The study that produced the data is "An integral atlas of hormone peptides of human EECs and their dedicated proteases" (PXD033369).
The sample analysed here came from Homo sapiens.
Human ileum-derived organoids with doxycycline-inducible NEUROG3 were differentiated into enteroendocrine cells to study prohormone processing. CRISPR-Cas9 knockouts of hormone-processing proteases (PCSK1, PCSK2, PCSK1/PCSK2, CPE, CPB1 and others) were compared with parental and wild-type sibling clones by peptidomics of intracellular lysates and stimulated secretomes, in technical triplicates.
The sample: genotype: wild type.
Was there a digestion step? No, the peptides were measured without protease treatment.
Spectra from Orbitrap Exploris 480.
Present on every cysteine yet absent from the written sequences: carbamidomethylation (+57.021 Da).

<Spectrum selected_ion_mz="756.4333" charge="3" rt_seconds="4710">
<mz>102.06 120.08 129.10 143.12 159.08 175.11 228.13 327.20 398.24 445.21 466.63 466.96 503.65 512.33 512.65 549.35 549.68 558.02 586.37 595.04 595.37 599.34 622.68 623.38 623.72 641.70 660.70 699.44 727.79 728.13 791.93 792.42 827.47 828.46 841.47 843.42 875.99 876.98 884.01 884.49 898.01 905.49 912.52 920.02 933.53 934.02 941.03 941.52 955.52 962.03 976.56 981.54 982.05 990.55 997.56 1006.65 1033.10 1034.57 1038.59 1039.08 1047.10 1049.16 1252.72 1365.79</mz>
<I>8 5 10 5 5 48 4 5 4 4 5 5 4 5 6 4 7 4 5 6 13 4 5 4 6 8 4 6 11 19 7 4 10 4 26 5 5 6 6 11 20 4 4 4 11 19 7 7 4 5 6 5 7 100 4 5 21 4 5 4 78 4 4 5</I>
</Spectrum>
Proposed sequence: TGASQGLLDRKEVLGGVIAGGLVG
Assignment confidence: 0.90
Runners-up: none
Modifications: none
Mass error: +6.0 ppm
Matched intensity: 52%
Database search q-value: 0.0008
From protein: Syndecan-1 (SDC1, P18827)
Protein positions: 240-263
Organism: Homo sapiens
Observed mass: 2266.278 Da
Order not fixed by the main ion series: T1-G2, A3-Q5, G6-D9, R10-G16, V23-G24
Labelled peaks:
  102.06 immonium E
  159.08 b2
  175.11 y2
  228.13 internal-LGG
  327.20 y4-H2O
  445.21 b5
  791.93 b16^2
  841.47 b17^2
  843.42 b9
  898.01 b18^2
  933.53 b19^2
  962.03 b20^2
  981.54 b21-H2O^2
  982.05 b21-NH3^2
  990.55 b21^2
  1047.10 b22^2